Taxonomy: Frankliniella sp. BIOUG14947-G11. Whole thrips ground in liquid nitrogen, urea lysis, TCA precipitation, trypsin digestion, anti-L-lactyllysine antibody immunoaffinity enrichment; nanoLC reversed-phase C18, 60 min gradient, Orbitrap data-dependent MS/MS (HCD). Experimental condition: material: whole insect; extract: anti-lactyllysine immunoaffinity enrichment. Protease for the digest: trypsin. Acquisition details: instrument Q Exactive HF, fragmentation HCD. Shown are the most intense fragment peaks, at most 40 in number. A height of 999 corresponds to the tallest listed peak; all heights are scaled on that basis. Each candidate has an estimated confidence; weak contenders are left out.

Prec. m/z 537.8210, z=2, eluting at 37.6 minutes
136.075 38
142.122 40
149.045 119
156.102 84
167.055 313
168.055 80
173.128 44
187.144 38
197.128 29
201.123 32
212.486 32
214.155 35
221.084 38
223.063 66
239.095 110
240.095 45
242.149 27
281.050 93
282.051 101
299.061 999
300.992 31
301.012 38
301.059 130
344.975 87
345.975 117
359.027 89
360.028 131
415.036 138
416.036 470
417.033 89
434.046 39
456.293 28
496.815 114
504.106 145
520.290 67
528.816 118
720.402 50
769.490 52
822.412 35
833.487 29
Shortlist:
  QLIK[+72.0211]TLMR: possible
Assigned peaks: a2 = 214.155, b2 = 242.149, y4 = 520.290, precursor-18^2 = 528.816, y5 = 720.402, y6 = 833.487